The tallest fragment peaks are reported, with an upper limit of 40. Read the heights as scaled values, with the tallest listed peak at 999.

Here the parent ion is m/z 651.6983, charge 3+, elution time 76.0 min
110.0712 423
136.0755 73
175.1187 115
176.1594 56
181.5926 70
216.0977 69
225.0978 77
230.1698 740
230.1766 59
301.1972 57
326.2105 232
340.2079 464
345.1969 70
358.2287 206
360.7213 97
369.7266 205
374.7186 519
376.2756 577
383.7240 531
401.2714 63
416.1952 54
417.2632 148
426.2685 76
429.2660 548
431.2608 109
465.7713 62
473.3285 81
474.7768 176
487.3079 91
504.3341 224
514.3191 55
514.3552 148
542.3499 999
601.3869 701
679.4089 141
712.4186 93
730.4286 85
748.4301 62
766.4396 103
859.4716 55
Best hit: (tmt)-QALHSLSQEEPQK(tmt) - 0.99
Mass error: -0.1 ppm
Explained intensity: 83%
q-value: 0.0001
Observed mass: 1952.073 Da
Order not shown by the fragments: L6-Q8
Peak labels:
110.0712  immonium H
216.0977  int SQ
225.0978  int HS
230.1698  tag ion
301.1972  y(3)(2+)
340.2079  b(4)(2+)
358.2287  b(1)
374.7186  b(5)-H2O(2+)
376.2756  y(1)
383.7240  b(5)(2+)
401.2714  a(2)
429.2660  b(2)
431.2608  b(6)-H2O(2+)
474.7768  b(7)-H2O(2+)
487.3079  y(2)-NH3
504.3341  y(2)
514.3552  a(3)
542.3499  b(3)
601.3869  y(3)
679.4089  b(4)
712.4186  y(4)-H2O
730.4286  y(4)
748.4301  b(5)-H2O
766.4396  b(5)
859.4716  y(5)

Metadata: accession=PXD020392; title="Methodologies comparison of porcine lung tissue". Species sampled: Sus scrofa domesticus. Experimental condition: material: lung tissue; tmt mix: control and hydrogen sulfide inhalation lung samples; fraction: fraction 4. The proteins underwent trypsin digestion. Fragmentation: HCD; instrument: Orbitrap Fusion Lumos.